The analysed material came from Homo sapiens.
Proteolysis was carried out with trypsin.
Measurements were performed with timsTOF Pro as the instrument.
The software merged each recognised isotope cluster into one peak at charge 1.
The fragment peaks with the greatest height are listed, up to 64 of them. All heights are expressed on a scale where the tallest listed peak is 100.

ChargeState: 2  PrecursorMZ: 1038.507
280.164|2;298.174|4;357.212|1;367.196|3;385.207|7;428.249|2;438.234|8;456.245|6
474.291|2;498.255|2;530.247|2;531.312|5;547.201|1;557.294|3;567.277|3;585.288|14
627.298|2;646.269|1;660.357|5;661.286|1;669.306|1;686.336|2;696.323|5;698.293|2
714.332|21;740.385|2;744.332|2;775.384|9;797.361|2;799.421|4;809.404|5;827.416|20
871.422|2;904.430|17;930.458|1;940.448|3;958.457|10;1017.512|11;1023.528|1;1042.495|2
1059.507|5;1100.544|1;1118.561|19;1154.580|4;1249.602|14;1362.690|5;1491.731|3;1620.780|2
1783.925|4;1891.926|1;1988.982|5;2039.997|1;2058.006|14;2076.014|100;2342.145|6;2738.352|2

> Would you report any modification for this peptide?
None.

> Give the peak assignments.
474.291: y4
531.312: y5 +G
660.357: y6 +E
775.384: y7 +D
904.430: y8 +E
1017.512: y9 +I
1118.561: y10 +T
1249.602: y11 +M
1362.690: y12 +L
1491.731: y13 +E
1620.780: y14 +E
1891.926: y17 +LSA
1988.982: y18 +P
298.174: b3 +SPL
385.207: b4 +S
456.245: b5 +A
585.288: b6 +E
714.332: b7 +E
827.416: b8 +L
958.457: b9 +M
1059.507: b10 +T
357.212: y3-H2O
1100.544: y10-H2O
280.164: b3-H2O
367.196: b4-H2O
438.234: b5-H2O
567.277: b6-H2O
696.323: b7-H2O
809.404: b8-H2O
940.448: b9-H2O
1154.580: b11-H2O
428.249: a5
557.294: a6
686.336: a7
799.421: a8
930.458: a9
2076.014: precursor
498.255: int. PLSAE
627.298: int. PLSAEE

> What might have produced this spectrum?
SPLSAEELMTIEDEGVLDK - very high, 99%

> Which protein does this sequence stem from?
Smoothelin (SMTN, P53814), residues 576 to 594.

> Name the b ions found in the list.
b3, b4, b5, b6, b7, b8, b9 and b10.

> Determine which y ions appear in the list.
y4, y5, y6, y7, y8, y9, y10, y11, y12, y13, y14, y17 and y18.